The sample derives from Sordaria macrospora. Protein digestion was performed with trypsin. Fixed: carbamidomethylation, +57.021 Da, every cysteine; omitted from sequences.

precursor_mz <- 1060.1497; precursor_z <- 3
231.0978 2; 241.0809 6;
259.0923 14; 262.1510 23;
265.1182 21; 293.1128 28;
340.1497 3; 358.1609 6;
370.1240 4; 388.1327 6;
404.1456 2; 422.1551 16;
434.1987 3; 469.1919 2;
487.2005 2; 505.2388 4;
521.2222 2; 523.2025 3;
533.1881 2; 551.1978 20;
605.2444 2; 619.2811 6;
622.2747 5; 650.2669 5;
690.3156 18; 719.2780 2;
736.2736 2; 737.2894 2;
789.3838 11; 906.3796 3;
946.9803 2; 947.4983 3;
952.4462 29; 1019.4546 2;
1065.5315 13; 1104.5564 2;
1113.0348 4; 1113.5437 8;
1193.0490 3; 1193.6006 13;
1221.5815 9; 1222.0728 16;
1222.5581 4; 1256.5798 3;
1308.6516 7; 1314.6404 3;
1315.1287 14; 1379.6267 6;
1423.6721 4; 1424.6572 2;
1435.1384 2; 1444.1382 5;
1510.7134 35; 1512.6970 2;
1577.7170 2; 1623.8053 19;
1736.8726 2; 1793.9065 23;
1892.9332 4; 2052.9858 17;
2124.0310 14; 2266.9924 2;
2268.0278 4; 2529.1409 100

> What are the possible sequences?
YEEEVSGCTACVGLISDDKIYVANAGDSR
Estimated confidence: secure, 99%

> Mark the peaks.
y2 262.1510, y4 434.1987, y5 505.2388, y6 619.2811, y7 690.3156, y8 789.3838, y9 952.4462, y10 1065.5315, y12 1308.6516, y13 1423.6721, y14 1510.7134, y15 1623.8053, y16 1736.8726, y17 1793.9065, y18^2+ 946.9803, y19 2052.9858, y20 2124.0310, y21^2+ 1113.0348, y22^2+ 1193.0490, y23^2+ 1221.5815, y24 2529.1409, y25^2+ 1314.6404, b2 293.1128, b3 422.1551, b4 551.1978, b5 650.2669, b6 737.2894, y24-17^2+ 1256.5798, y27-17^2+ 1435.1384, b3-18 404.1456, b4-18 533.1881, b6-18 719.2780, a2 265.1182, a4 523.2025, a5 622.2747, internal EE-28 231.0978, internal EE-18 241.0809, internal EE 259.0923, internal EEV-18 340.1497, internal EEV 358.1609, internal EEE-18 370.1240, internal EEE 388.1327, internal EEEV 487.2005, y21^2+ isotope 1113.5437, y23^2+ isotope 1222.0728

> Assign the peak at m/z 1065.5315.
m/z: 1065.5315 | Ion: y10 | Description: the last 10 residues (IYVANAGDSR), charge 1+

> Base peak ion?
The m/z 2529.1409 peak is y24, meaning the last 24 residues (SGCTACVGLISDDKIYVANAGDSR), charge 1+.

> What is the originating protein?
Protein phosphatase 2C homolog 2 (SMACR_06516, A0A8S8ZGC1), residues 119 to 147.